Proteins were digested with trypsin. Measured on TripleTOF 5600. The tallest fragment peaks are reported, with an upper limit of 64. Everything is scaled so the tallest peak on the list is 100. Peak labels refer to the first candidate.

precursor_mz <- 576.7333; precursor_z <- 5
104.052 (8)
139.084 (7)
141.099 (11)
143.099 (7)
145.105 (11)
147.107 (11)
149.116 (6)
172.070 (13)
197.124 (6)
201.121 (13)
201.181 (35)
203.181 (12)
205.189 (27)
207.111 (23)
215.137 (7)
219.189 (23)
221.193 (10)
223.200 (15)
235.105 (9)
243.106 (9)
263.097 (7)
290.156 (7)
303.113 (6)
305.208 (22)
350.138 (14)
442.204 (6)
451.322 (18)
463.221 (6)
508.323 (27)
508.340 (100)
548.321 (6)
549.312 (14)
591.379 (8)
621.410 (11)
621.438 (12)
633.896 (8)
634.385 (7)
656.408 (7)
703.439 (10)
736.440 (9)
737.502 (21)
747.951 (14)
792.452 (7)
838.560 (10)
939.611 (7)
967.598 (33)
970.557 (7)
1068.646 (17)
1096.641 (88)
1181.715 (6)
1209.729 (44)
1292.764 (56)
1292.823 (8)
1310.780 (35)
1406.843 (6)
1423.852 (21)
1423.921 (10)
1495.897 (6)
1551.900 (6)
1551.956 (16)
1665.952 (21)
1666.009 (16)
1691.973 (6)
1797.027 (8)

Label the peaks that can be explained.
451.322 → y1 +K(itraq8)
508.340 → y2 +G
736.440 → y4 +DI
970.557 → y6 +SF
737.502 → b1 +(itraq8)-K(itraq8)
838.560 → b2 +T
967.598 → b3 +E
1096.641 → b4 +E
1209.729 → b5 +I
1310.780 → b6 +T
1423.852 → b7 +L
747.951 → b8^2+ +A
1551.900 → b9 +G
1665.952 → b10 +N
1797.027 → b11 +M
1292.764 → b6-H2O
1406.843 → b7-NH3
703.439 → b7-H2O^2+
939.611 → a3
1068.646 → a4
172.070 → int(GN)
201.121 → int(LS)
207.111 → int(SF-CO)
215.137 → int(IT)
235.105 → int(SF)
303.113 → int(GNM)
463.221 → int(LSFD)
104.052 → immonium M

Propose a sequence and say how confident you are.
1. (itraq8)-K(itraq8)TEEITLAGNMLSFDIGK(itraq8) | confident

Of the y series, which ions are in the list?
y1, y2, y4 and y6.

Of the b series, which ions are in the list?
b1, b2, b3, b4, b5, b6, b7, b8, b9, b10 and b11.

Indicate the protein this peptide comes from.
Leucine-rich repeat-containing N-terminal plant-type domain-containing protein (Ahy_A03g010486, A0A445DM99), residues 248 to 265 (shared; other genes: 2).